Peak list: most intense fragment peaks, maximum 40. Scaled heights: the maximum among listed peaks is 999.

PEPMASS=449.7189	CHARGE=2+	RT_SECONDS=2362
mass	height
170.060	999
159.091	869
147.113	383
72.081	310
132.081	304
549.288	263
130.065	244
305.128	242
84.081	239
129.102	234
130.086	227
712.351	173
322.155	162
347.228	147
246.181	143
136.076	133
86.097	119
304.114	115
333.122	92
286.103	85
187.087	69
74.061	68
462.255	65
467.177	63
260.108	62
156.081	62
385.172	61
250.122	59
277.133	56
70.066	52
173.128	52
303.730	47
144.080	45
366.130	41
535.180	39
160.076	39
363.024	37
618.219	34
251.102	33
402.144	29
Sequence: WYSDTVK, very high
PTMs: none; Chemical formula: C42H59N9O13; Theoretical neutral mass: 897.4232 Da; Mass error: +0.0 ppm; Share of listed intensity explained: 58%; Bond coverage: 6 of 6; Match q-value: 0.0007; Peptide ends: one end was not made by the enzyme; Stretches of unproven order: none
Peaks accounted for: imm(V) = 72.08 | imm(T) = 74.06 | imm(K-NH3) = 84.08 | y1-H2O = 129.10 | y1-NH3 = 130.09 | imm(Y) = 136.08 | y1 = 147.11 | imm(W) = 159.09 | y2 = 246.18 | int. YS = 251.10 | int. SDT-H2O = 286.10 | int. SDT = 304.11 | a2 = 322.16 | y3 = 347.23 | int. YSD = 366.13 | y4 = 462.26 | int. YSDT = 467.18 | y5 = 549.29 | y6 = 712.35

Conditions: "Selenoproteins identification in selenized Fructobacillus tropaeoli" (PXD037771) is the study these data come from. The sample analysed here came from Fructobacillus tropaeoli. The sample: strain: CRL 2034; material: cell-free extract; medium: MRSf; time: 24 h growth; extract: size-exclusion chromatography selenium peak fraction, trypsin digest. The digestion used trypsin. Instrument and fragmentation method: Q Exactive HF, HCD.